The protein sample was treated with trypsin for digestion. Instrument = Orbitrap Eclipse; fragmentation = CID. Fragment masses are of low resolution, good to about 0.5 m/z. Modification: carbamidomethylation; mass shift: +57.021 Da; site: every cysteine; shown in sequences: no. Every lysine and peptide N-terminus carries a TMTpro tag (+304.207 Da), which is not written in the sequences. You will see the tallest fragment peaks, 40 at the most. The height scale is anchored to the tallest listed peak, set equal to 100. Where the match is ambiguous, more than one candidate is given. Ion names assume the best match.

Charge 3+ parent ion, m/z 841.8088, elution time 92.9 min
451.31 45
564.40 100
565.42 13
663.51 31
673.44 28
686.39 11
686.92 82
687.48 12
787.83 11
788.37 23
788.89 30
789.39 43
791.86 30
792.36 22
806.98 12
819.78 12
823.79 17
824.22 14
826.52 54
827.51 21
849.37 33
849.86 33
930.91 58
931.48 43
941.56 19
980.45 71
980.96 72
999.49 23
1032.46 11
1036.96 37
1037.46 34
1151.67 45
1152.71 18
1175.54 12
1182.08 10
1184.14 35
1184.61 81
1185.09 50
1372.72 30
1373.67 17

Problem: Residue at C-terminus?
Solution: That is lysine (K).

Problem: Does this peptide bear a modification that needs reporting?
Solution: Negative.

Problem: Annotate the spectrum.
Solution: 451.31 -> y1 | 564.40 -> y2 | 663.51 -> y3 | 826.52 -> y4 | 941.56 -> y5 | 1151.67 -> y7 | 1032.46 -> y16++ | 673.44 -> b3 | 999.49 -> b7 | 1372.72 -> b10 | 686.92 -> b10++ | 791.86 -> b12++ | 849.37 -> b13++ | 930.91 -> b14++ | 980.96 -> b15++ | 1036.96 -> b16++ | 565.42 -> y2 isotope | 827.51 -> y4 isotope | 1152.71 -> y7 isotope | 1373.67 -> b10 isotope

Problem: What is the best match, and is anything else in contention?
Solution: RPDGTPAPFEPLDYVLK
Confidence in the match: 99%
Also possible: none

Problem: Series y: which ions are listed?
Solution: y1, y2, y3, y4, y5, y7 and y16.

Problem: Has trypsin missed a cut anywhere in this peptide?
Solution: There are none.

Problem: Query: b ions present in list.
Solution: b3, b7, b10, b12, b13, b14, b15 and b16.

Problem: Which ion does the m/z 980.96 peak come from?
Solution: m/z 980.96 is b15++: the first 15 residues (RPDGTPAPFEPLDYV), charge 2+.